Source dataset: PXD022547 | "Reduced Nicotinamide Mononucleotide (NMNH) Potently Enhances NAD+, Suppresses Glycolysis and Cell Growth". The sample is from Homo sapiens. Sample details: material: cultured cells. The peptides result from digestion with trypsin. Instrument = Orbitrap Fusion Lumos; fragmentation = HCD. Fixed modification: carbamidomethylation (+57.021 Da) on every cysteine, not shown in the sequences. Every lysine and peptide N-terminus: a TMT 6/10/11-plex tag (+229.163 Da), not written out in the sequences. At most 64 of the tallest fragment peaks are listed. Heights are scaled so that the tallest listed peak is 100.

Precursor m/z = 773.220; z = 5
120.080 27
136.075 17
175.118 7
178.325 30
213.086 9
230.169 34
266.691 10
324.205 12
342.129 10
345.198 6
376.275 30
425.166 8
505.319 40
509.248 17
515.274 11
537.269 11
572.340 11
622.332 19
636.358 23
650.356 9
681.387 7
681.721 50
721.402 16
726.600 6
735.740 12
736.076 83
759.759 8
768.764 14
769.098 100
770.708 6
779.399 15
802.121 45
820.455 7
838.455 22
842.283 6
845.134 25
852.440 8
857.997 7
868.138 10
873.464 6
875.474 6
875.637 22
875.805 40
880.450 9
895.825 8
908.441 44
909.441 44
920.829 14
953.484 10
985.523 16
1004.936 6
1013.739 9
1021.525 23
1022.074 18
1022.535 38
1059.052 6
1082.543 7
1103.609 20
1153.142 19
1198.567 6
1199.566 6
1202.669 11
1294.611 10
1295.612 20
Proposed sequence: DPSKIKWGDAGAEYVVESTGVFTTMEK
Chance of being right: 90%
Other contenders: -
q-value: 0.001; Species: Homo sapiens; Observed mass: 3861.064 Da; Order not fixed by the main ion series: P2-D9, A10-E13, S18-V21
Peak assignments: 376.275 = y1 +K, 505.319 = y2 +E, 636.358 = y3 +M, 838.455 = y5 +TT, 985.523 = y6 +F, 779.399 = y12^2+, 345.198 = b1 +D, 572.340 = b9^3+, 1022.074 = b13^2+, 681.721 = b13^3+, 1103.609 = b14^2+ +Y, 736.076 = b14^3+, 1153.142 = b15^2+ +V, 769.098 = b15^3+, 1202.669 = b16^2+ +V, 802.121 = b16^3+, 845.134 = b17^3+ +E, 120.080 = immonium F, 136.075 = immonium Y, 230.169 = cleaved tag
Looks chimeric with: CFIEEIPDETMVIGNYR [z=3] - 175.118 = y1, 509.248 = y4, 537.269 = b2, 622.332 = y5, 650.356 = b3, 721.402 = y6, 852.440 = y7, 908.441 = b5, 953.484 = y8, 1021.525 = b6, 1294.611 = y11